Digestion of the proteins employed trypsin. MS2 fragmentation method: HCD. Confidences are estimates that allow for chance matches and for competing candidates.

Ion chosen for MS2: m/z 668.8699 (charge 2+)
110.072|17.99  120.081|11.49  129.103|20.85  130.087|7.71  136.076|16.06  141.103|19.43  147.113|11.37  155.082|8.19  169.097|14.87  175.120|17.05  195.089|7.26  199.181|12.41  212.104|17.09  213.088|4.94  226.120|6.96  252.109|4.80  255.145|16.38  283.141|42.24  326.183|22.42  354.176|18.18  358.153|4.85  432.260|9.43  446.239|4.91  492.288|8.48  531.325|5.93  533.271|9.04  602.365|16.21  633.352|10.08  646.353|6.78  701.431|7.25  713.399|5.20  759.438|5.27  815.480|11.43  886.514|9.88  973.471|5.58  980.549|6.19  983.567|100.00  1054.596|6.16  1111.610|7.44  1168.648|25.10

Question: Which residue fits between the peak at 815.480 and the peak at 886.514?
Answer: The spacing comes out at 71.034. That corresponds to alanine (A), residue mass 71.037.

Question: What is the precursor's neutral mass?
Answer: The value is 1335.725 Da, the product of (m/z − 1.00728) and 2.

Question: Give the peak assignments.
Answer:
141.103 → a2
155.082 → int. PG
169.097 → b2
175.120 → y1
212.104 → int. PGG
226.120 → b3
255.145 → a4
283.141 → b4
326.183 → a5
354.176 → b5
432.260 → y4
492.288 → y10++
531.325 → y5
602.365 → y6
633.352 → y14++
701.431 → y7
815.480 → y8
886.514 → y9
983.567 → y10
1054.596 → y11
1168.648 → y13

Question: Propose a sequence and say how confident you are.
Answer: APGGAPANVAVGISR
Probability correct: 99%

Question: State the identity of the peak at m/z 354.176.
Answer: The ion observed at m/z 354.176 is b5. It represents the first 5 residues (APGGA), charge 1+.

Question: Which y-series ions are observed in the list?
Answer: y1, y4, y5, y6, y7, y8, y9, y10, y11, y13 and y14.

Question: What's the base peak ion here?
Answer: Ion y10 is the peak at m/z 983.567: the last 10 residues (PANVAVGISR), charge 1+.

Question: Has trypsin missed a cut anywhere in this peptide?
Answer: There are none.